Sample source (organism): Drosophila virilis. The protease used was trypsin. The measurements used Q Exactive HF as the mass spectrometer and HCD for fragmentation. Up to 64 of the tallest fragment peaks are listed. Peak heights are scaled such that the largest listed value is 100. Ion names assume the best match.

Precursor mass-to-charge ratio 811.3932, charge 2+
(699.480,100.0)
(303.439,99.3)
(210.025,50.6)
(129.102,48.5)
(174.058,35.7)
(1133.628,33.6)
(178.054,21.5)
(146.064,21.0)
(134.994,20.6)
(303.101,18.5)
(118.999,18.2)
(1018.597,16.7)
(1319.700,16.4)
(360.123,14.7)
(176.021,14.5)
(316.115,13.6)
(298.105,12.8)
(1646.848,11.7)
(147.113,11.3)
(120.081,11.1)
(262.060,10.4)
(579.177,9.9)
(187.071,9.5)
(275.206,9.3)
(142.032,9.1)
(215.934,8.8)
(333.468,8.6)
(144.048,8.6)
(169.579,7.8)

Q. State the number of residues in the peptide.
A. Residues: 14.

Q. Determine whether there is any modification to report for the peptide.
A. Yes. Mods: acetylation on the N-terminus.

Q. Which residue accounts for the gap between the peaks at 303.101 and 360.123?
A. Here the gap is 57.022, a match for glycine (G) with its residue mass of 57.021.

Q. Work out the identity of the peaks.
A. 147.113: y1 | 275.206: y2 | 699.480: y6 | 1018.597: y9 | 1133.628: y10 | 1319.700: y12 | 174.058: b1 | 303.101: b2 | 360.123: b3 | 129.102: y1-H2O | 146.064: a1 | 187.071: internal-EG | 298.105: internal-EGE-H2O | 316.115: internal-EGE | 120.081: immonium F

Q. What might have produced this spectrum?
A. [Acetyl]-MEGEDGFDPTLLKK
Confidence: 0.99